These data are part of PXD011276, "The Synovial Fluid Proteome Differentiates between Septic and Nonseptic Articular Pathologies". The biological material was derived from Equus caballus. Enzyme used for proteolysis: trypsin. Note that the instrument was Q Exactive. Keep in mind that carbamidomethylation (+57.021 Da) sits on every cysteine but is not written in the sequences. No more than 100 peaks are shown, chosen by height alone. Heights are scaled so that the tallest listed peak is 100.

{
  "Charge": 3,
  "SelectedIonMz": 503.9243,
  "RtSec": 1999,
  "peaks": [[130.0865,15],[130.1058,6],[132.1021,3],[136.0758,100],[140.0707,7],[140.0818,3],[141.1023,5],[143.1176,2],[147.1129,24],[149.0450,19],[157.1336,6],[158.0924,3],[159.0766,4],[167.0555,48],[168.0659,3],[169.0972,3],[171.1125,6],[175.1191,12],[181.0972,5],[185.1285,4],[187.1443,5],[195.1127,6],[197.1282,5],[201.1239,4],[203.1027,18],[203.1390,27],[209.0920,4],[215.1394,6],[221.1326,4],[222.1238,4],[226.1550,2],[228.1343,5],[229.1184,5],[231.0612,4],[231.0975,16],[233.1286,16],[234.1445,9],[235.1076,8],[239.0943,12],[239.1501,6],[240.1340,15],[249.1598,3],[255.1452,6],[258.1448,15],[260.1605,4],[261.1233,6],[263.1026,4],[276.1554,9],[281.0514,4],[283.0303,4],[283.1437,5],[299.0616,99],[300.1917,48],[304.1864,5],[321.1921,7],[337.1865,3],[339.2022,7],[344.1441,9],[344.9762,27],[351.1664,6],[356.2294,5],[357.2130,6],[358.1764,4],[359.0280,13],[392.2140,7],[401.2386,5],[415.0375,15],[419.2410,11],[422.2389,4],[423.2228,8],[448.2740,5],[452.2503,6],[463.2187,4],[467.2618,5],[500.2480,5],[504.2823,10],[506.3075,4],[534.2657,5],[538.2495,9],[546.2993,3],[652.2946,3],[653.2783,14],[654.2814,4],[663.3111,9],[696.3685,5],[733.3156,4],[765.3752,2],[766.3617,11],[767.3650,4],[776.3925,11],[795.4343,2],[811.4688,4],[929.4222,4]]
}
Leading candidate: QKVQPYLDDFQ(deam)K
Confidence: secure, 99%
Mods: deamidation on Q11; Chemical formula: C69H104N16O22; Calculated mass: 1508.7511 Da; Mass error: -0.0 ppm; Intensity explained: 28%; Source protein: Apolipoprotein A-I (APOA1, A0A9L0RR06); Stretches of unproven order: Q1-V3, Q4-P5
Labelled peaks:
y1	147.1129
y2	276.1554
y3	423.2228
y4	538.2495
y5	653.2783
y6	766.3617
y7	929.4222
b3	356.2294
y1-NH3	130.0865
y2-H2O	258.1448
b2-H2O	239.1501
b2-NH3	240.1340
b3-NH3	339.2022
b4-NH3	467.2618
int LDD	344.1441
imm(Y)	136.0758
y5 isotope	654.2814
y6 isotope	767.3650